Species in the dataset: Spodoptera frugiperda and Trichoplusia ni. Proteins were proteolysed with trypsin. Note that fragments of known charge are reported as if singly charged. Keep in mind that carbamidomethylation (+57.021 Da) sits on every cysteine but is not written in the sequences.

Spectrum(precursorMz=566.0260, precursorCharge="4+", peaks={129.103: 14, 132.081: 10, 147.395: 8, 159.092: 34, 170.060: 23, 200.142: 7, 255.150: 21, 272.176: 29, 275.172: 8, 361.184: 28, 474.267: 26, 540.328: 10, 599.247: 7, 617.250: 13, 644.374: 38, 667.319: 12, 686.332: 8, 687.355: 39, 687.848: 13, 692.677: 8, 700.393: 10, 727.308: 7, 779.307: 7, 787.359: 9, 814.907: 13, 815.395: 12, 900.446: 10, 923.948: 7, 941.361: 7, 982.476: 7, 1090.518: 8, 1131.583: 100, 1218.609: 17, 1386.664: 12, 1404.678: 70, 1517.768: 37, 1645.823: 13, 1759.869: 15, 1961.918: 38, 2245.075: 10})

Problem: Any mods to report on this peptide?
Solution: No modifications to list.

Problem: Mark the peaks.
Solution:
275.172 y2
540.328 y4
1090.518 y8
1218.609 y9
667.319 y10²⁺
1404.678 y11
1517.768 y12
1645.823 y13
1759.869 y14
923.948 y15²⁺
1961.918 y16
129.103 y1-H2O
815.395 y6-NH3
1386.664 y11-H2O
814.907 y13-NH3²⁺
599.247 b5-NH3
727.308 b6-NH3
272.176 a2
159.092 immonium W

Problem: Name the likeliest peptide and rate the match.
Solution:
1. WLDSNQLADKEEYEHKQK [99%]

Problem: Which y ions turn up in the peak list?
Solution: y2, y4, y8, y9, y10, y11, y12, y13, y14, y15 and y16.

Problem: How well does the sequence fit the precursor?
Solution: Expected m/z 566.0263; deviation -0.5 ppm.

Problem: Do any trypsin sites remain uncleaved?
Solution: The missed-cleavage count is 2, with no cut after K10 and K16.